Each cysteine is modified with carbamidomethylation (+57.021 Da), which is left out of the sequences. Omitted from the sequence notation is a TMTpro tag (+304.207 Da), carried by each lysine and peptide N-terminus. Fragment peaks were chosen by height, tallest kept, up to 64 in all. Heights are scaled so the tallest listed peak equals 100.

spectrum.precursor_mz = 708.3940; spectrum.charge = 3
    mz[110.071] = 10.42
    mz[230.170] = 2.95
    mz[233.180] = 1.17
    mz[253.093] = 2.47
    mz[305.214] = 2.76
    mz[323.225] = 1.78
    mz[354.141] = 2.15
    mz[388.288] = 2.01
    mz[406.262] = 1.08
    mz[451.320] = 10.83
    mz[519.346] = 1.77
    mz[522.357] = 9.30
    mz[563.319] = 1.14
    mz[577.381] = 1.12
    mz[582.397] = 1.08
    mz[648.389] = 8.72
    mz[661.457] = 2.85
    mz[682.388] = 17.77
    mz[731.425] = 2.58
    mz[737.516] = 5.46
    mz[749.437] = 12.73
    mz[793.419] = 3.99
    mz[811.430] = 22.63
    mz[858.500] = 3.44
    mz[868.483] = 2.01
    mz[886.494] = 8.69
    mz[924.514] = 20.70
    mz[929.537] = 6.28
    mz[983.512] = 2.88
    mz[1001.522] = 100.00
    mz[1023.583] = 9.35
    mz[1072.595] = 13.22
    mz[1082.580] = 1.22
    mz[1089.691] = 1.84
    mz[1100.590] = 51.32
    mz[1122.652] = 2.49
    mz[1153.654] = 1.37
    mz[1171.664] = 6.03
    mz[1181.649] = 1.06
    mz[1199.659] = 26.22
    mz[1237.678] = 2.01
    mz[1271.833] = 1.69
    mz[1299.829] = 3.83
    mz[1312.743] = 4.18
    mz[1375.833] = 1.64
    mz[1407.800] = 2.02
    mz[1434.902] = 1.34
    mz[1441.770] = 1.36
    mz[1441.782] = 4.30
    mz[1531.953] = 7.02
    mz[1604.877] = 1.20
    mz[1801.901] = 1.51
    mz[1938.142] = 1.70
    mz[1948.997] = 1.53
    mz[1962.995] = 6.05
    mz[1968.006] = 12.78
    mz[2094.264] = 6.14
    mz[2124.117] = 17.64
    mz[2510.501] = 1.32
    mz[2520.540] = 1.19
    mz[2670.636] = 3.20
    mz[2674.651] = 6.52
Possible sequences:
1) TLETHDVVIECAK (prob. 99%)
Formula: C80[13C]14H157N19[15N]4O29S
Monoisotopic mass: 2122.1589 Da
Mass error: +0.6 ppm
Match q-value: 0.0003
Source protein: Hamartin (Tsc1, Q9Z136)
Order not shown by the fragments: none
Explained peaks: 110.071: imm(H) | 253.093: internal-HD | 305.214: intact tag | 354.141: internal-THD | 406.262: b1 | 451.320: y1 | 519.346: b2 | 522.357: y2 | 648.389: b3 | 682.388: y3 | 731.425: b4-18 | 749.437: b4 | 793.419: y4-18 | 811.430: y4 | 858.500: a5 | 868.483: b5-18 | 886.494: b5 | 924.514: y5 | 983.512: b6-18 | 1001.522: b6 | 1023.583: y6 | 1072.595: a7 | 1082.580: b7-18 | 1100.590: b7 | 1122.652: y7 | 1171.664: a8 | 1181.649: b8-18 | 1199.659: b8 | 1237.678: y8 | 1312.743: b9 | 1441.782: b10

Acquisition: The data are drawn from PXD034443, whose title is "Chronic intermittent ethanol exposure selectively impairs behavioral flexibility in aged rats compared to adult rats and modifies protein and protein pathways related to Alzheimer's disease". Species of origin: Rattus norvegicus. Recorded for this sample: material: hippocampus; time: young adult (8 weeks old at start); tmt mix: ethanol gavage and water gavage rats; fraction: 19. The protease here was trypsin. Run on Q Exactive HF.